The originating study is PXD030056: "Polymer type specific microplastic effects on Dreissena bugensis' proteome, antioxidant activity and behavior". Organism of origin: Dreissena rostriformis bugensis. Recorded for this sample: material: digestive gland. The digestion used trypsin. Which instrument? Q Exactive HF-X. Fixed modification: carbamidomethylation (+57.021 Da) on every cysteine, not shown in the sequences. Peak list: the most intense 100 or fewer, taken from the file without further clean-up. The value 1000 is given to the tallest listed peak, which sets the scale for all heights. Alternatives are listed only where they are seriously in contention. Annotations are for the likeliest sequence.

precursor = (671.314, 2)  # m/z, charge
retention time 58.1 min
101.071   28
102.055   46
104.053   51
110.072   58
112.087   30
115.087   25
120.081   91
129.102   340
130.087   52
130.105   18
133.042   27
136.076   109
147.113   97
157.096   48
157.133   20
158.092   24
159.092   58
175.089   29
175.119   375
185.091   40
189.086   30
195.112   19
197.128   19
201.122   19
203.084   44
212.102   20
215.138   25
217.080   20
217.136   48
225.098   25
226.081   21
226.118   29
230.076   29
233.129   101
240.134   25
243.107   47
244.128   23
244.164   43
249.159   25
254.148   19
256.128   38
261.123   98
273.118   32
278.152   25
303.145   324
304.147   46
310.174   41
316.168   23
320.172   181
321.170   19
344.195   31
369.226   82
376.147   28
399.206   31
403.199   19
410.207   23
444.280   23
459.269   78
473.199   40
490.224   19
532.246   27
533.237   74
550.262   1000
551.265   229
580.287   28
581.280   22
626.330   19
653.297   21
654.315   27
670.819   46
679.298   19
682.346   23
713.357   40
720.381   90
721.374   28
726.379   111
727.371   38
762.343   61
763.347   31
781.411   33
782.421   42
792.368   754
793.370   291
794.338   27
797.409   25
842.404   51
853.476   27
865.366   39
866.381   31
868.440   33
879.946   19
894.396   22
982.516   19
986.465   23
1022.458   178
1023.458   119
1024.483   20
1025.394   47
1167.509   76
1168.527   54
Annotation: 175.119 y1, 550.262 y4, 762.343 y6, 1022.458 y8, 320.172 b2, 580.287 b4, 792.368 b6, 1167.509 b9, 158.092 y1-17, 273.118 y2-17, 532.246 y4-18, 533.237 y4-17, 303.145 b2-17, 233.129 internal PY-28, 261.123 internal PY, 112.087 imm(R-17), 136.076 imm(Y), 304.147 b2-17 M+1, 551.265 y4 M+1, 763.347 y6 M+1, 793.370 b6 M+1, 1023.458 y8 M+1
Best hit: YRPYPDPYDR
Match confidence: 90%
Molecular formula: C62H84N16O18
Monoisotopic mass: 1340.6149 Da
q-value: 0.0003
Precursor neutral mass: 1340.613 Da